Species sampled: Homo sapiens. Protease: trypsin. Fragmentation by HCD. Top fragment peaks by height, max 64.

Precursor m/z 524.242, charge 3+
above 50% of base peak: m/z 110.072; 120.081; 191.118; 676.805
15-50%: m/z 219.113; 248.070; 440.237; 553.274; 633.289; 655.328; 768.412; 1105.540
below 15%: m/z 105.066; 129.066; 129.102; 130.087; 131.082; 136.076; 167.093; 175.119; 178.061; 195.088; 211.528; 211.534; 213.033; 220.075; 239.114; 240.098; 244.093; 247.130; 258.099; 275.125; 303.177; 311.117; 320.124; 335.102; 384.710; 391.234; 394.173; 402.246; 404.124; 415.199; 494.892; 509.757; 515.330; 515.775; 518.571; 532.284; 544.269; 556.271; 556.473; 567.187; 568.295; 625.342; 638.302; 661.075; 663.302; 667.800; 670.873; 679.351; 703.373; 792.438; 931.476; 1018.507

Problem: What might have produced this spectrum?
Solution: AFSC(+57.02)SSYLSQHQR
Posterior probability: 99%

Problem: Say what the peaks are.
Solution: 175.119 = y1, 303.177 = y2, 440.237 = y3, 568.295 = y4, 655.328 = y5, 768.412 = y6, 384.710 = y6++, 931.476 = y7, 1018.507 = y8, 509.757 = y8++, 1105.540 = y9, 553.274 = y9++, 633.289 = y10++, 676.805 = y11++, 219.113 = b2, 638.302 = y5-NH3, 544.269 = y9-H2O++, 667.800 = y11-H2O++, 191.118 = a2, 220.075 = internal SC(+57.02)-CO, 248.070 = internal SC(+57.02), 335.102 = internal SC(+57.02)S, 110.072 = imm(H), 120.081 = imm(F), 136.076 = imm(Y)

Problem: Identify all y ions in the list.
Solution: y1, y2, y3, y4, y5, y6, y7, y8, y9, y10 and y11.

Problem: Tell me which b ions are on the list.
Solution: b2.